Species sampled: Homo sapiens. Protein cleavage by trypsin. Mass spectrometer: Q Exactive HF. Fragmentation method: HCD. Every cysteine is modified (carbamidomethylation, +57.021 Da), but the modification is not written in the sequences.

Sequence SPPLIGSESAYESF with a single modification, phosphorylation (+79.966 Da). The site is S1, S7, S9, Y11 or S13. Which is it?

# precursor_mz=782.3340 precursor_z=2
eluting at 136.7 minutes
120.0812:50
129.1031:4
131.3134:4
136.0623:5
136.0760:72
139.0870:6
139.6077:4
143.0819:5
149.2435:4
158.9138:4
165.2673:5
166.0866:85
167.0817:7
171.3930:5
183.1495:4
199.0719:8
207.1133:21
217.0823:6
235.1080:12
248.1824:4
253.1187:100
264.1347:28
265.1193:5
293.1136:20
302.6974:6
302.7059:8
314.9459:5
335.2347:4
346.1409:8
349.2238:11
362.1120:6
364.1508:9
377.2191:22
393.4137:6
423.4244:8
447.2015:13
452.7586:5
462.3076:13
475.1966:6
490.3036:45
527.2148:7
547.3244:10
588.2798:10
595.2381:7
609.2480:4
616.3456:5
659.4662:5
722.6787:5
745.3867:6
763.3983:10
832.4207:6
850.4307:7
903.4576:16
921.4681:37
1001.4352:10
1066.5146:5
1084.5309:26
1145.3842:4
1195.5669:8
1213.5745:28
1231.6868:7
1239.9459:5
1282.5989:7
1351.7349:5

S1 carries the modification: S[+79.9663]PPLIGSESAYESF. Looking at b3 at 362.1120, b4 at 475.1966 and b5 at 588.2798, the match is with S1, not with S7. b3 at 362.1120, b4 at 475.1966 and b5 at 588.2798: consistent with S1, not with S9. Placement on S1 fits b3 at 362.1120, b4 at 475.1966 and b5 at 588.2798; placement on Y11 does not.

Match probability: 0.99
Assignments: 166.0866: y1, 253.1187: y2, 362.1120: b3, 475.1966: b4, 588.2798: b5, 235.1080: y2-H2O, 364.1508: y3-H2O, 527.2148: y4-H2O, 167.0817: b2-H3PO4, 264.1347: b3-H3PO4, 377.2191: b4-H3PO4, 490.3036: b5-H3PO4, 547.3244: b6-H3PO4, 763.3983: b8-H3PO4, 850.4307: b9-H3PO4, 921.4681: b10-H3PO4, 1001.4352: b10-H2O, 1084.5309: b11-H3PO4, 1213.5745: b12-H3PO4, 447.2015: a4, 199.0719: SE-H2O internal, 217.0823: SE internal, 265.1193: YE-CO internal, 293.1136: YE internal, 120.0812: imm. F, 136.0760: imm. Y